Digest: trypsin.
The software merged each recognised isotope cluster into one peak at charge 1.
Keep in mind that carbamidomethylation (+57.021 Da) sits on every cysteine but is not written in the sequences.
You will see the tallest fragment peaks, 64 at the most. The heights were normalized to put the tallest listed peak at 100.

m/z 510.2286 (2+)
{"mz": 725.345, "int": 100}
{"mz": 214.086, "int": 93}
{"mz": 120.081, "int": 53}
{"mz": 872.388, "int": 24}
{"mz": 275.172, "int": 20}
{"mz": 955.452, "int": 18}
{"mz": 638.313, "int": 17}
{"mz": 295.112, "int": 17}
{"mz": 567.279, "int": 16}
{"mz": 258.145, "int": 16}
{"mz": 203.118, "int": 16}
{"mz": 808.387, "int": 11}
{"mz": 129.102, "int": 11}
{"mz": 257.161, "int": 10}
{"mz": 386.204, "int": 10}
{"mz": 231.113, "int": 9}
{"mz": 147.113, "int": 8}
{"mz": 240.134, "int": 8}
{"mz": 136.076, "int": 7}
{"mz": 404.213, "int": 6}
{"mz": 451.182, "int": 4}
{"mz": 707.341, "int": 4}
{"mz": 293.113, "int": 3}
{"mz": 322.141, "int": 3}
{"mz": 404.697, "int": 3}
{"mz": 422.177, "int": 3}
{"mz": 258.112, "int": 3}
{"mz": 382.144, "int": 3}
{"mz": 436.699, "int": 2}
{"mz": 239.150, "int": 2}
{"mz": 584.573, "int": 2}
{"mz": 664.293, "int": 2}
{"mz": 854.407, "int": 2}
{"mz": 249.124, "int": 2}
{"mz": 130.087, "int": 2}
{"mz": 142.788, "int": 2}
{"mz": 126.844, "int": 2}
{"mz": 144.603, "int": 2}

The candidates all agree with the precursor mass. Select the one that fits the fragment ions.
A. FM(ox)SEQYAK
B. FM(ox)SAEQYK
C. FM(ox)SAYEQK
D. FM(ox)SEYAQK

C

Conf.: confident, 99%
Interpreted peaks:
Imm-F	120.081
y(1)-H2O+	129.102
y(1)-NH3+	130.087
Imm-Y	136.076
y(1)+	147.113
b(2)-CH4SO+	231.113
y(2)-H2O+	257.161
y(2)-NH3+	258.145
y(2)+	275.172
internal-YE	293.113
b(2)+	295.112
internal-SAY	322.141
b(3)+	382.144
y(3)-H2O+	386.204
y(3)+	404.213
y(7)-CH4SO++	404.697
y(7)++	436.699
internal-SAYE	451.182
y(4)+	567.279
y(5)+	638.313
y(6)-H2O+	707.341
y(6)+	725.345
y(7)-CH4SO+	808.387
y(7)+	872.388